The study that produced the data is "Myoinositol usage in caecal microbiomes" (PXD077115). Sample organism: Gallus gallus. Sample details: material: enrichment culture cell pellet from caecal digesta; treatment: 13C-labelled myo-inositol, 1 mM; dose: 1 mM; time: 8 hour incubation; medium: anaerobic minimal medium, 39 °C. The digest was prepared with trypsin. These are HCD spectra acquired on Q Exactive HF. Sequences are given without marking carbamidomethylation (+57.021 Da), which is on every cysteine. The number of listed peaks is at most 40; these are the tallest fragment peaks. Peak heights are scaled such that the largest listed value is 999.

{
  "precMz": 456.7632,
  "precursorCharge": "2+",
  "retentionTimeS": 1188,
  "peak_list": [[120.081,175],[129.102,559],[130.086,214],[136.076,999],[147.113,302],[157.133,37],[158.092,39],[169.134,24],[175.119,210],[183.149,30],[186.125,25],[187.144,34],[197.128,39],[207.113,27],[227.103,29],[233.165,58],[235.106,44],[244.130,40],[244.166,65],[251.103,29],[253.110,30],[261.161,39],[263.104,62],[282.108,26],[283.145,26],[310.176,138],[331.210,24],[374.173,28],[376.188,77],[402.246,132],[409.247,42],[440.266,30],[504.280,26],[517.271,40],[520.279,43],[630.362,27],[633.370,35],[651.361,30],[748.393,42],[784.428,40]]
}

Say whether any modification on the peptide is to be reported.
No, nothing to report.

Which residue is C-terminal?
Lysine [K].

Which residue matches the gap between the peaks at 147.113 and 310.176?
The gap is 163.063, which matches tyrosine (Y), residue mass 163.063.

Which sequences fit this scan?
KDFIVYK, almost certain

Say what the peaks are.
{"Imm-F": 120.081, "y1-H2O": 129.102, "y1-NH3": 130.086, "Imm-Y": 136.076, "y1": 147.113, "b2-NH3": 227.103, "int(FI-CO)": 233.165, "int(DF-CO)": 235.106, "b2": 244.130, "int(FI)": 261.161, "int(DF)": 263.104, "y2": 310.176, "b3-NH3": 374.173, "int(DFI)": 376.188, "y3": 409.247, "b4": 504.280, "b6-H2O": 748.393, "y6": 784.428}

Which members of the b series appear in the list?
b2 and b4.

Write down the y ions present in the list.
y1, y2, y3 and y6.